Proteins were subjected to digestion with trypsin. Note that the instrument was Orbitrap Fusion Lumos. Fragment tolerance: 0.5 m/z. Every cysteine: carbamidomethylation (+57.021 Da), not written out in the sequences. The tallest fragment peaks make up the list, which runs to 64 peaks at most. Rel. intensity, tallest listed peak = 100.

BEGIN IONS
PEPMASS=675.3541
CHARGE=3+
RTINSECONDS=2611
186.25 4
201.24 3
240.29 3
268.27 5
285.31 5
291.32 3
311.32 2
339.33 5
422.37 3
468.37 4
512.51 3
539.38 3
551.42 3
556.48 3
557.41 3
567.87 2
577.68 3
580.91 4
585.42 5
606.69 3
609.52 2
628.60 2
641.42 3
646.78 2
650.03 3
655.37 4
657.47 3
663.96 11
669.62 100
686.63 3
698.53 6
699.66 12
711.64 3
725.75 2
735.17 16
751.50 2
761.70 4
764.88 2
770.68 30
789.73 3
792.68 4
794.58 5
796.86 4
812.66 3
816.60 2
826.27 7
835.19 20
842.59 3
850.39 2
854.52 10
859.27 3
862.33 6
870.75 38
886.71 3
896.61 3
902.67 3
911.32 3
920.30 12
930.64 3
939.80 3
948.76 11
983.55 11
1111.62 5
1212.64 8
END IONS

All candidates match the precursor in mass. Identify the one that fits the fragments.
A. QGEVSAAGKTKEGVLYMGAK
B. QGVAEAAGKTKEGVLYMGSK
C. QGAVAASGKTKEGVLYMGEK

B, namely QGVAEAAGKTKEGVLYMGSK. The b and y ions that match come to 5 for A, 22 for B and 10 for C.

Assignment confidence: secure, 99%
Marked peaks: 186.25 [b2+], 268.27 [b3-NH3+], 285.31 [b3+], 291.32 [y3+], 339.33 [b4-NH3+], 422.37 [y4+], 468.37 [b5-NH3+], 539.38 [b6-NH3+], 585.42 [y5+], 663.96 [b14++], 669.62 [prec-H2O+++], 698.53 [y6+], 699.66 [y13++], 735.17 [y14++], 770.68 [y15++], 794.58 [b9-H2O+], 812.66 [b9+], 835.19 [y16++], 854.52 [y8+], 870.75 [y17++], 920.30 [y18++], 948.76 [y19++], 983.55 [y9+], 1111.62 [y10+], 1212.64 [y11+]